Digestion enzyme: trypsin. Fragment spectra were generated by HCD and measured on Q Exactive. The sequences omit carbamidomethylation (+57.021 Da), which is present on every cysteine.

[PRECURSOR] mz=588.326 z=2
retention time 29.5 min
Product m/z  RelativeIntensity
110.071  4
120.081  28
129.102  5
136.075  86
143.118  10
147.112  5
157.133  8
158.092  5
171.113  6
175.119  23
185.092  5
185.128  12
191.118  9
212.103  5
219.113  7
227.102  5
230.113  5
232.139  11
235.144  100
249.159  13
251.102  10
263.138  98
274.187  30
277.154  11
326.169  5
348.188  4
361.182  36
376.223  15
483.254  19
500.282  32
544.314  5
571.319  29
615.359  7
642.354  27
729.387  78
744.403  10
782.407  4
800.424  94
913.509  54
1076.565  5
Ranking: {"VYLASAAPEVR": "99%"}
Modifications: none
Chemical formula: C53H86N14O16
Monoisotopic mass: 1174.6346 Da
Share of listed intensity explained: 82%
Bond coverage: 9 of 10
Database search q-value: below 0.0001
Observed mass: 1174.637 Da
Order not shown by the fragments: P8-E9
Fragment matches:
* 175.119 = y(1)
* 274.187 = y(2)
* 500.282 = y(4)
* 571.319 = y(5)
* 642.354 = y(6)
* 729.387 = y(7)
* 800.424 = y(8)
* 913.509 = y(9)
* 1076.565 = y(10)
* 263.138 = b(2)
* 376.223 = b(3)
* 158.092 = y(1)-NH3
* 483.254 = y(4)-NH3
* 277.154 = y(5)-H2O++
* 782.407 = y(8)-H2O
* 235.144 = a(2)
* 157.133 = int(LA-CO)
* 185.128 = int(LA)
* 212.103 = int(ASA-H2O)
* 227.102 = int(PE)
* 230.113 = int(ASA)
* 326.169 = int(PEV)
* 348.188 = int(YLA)
* 136.075 = imm(Y)